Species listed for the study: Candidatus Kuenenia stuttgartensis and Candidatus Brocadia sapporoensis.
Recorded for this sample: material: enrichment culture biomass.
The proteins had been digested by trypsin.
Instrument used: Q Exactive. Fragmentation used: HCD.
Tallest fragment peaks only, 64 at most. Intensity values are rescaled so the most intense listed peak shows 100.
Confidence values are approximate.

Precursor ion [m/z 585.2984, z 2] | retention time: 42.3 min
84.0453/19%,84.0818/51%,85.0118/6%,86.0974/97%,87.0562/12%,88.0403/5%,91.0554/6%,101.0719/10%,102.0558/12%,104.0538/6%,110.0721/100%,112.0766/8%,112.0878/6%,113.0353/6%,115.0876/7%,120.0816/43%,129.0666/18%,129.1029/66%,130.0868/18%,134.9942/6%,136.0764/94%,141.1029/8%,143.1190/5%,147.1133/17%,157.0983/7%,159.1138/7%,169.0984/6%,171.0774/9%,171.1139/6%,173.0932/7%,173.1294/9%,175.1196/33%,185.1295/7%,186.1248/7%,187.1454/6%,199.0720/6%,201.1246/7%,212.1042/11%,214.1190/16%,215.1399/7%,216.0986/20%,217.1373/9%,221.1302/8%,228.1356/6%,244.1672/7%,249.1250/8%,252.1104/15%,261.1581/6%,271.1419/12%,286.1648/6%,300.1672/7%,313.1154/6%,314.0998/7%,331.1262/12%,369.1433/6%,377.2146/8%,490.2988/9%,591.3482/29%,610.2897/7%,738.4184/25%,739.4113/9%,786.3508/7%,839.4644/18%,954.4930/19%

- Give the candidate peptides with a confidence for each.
  TNDTFTLTTR - 99%

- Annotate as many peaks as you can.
  175.1196  y1 +R
377.2146  y3 +TT
490.2988  y4 +L
591.3482  y5 +T
738.4184  y6 +F
839.4644  y7 +T
954.4930  y8 +D
216.0986  b2 +TN
331.1262  b3 +D
199.0720  b2-NH3
313.1154  b3-H2O
314.0998  b3-NH3
86.0974  imm. L/I
87.0562  imm. N
88.0403  imm. D
112.0878  imm. R-NH3
120.0816  imm. F